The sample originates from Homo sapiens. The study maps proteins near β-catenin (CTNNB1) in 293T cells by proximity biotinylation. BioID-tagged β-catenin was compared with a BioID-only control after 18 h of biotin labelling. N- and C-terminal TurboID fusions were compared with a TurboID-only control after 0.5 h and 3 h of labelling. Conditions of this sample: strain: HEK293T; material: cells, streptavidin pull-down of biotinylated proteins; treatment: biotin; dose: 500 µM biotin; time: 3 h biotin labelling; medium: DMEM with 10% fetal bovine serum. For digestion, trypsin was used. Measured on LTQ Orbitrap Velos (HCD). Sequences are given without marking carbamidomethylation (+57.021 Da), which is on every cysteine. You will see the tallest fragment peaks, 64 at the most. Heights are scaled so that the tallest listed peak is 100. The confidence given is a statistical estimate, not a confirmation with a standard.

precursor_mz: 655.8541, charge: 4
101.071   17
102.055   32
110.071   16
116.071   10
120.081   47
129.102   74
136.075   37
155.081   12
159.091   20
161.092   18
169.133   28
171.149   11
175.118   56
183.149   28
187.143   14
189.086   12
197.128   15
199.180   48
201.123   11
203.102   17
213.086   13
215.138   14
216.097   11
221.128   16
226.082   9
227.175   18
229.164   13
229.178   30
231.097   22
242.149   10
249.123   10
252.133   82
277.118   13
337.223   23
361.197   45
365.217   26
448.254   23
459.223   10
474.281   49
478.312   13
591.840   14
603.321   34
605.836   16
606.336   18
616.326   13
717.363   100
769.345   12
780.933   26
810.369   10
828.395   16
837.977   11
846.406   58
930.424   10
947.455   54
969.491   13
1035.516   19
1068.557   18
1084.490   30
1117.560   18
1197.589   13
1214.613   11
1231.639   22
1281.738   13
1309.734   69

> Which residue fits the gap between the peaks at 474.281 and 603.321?
The observed gap, 129.040, agrees with the residue mass of glutamate (E), 129.043.

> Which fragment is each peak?
y5: 717.363
PPG internal: 252.133
b11: 1309.734
y6: 846.406
y1: 175.118
y7: 947.455
y3: 474.281
y2: 361.197
immonium Y: 136.075
y4: 603.321
immonium E: 102.055
VP-CO internal: 169.133
b14(2+): 780.933
PPGL internal: 365.217
TE internal: 231.097
immonium W: 159.091
b10(2+)+i: 606.336
y9: 1117.560
immonium Q: 101.071
TE-CO internal: 203.102
immonium H: 110.071
y6-H2O: 828.395
b10(2+): 605.836
VP internal: 197.128
LT-CO internal: 187.143
LT internal: 215.138
y10-NH3: 1197.589
b4: 478.312
a11: 1281.738
TE-H2O internal: 213.086
PG internal: 155.081
y10: 1214.613
y7-NH3: 930.424

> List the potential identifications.
KIVHDYRQGIVPPGLTENELWR - near certain, 99%

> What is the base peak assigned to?
The peak at m/z 717.363 belongs to y5, i.e. the last 5 residues (NELWR), charge 1+.

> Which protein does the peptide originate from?
Sideroflexin-1 (SFXN1, Q9H9B4), residues 49 to 70.

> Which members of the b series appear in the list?
b4, b10, b11 and b14.